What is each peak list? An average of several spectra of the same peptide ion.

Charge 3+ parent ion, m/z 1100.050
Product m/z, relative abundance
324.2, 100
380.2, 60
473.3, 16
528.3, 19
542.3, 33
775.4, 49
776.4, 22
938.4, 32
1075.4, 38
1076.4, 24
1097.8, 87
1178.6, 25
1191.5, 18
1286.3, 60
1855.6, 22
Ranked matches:
- YC[Carbamidomethyl]FAWGC[Carbamidomethyl]C[Carbamidomethyl]PLEGATC[Carbamidomethyl]C[Carbamidomethyl]DDHYSC[Carbamidomethyl]C[Carbamidomethyl]PHD 0.90
Theoretical neutral mass: 3297.1272 Da
Explained intensity: 79%
Bond coverage: 9 of 25
Stretches of unproven order: Y1-C2, F3-A4, G6-C7, P9-D18, S21-C22, C23-D26
Peak labels: b2 = 324.2; b7(2+) = 473.3; y4 = 528.3; b4 = 542.3; y6 = 775.4; y6 iso1 = 776.4; y7 = 938.4; y8 = 1075.4; y8 iso1 = 1076.4; y18(2+) = 1097.8; y21(2+) = 1286.3

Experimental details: This one is from Zea mays. The peptide ions were fragmented by HCD. Fragments were measured at unit resolution, so match them within 0.5 m/z.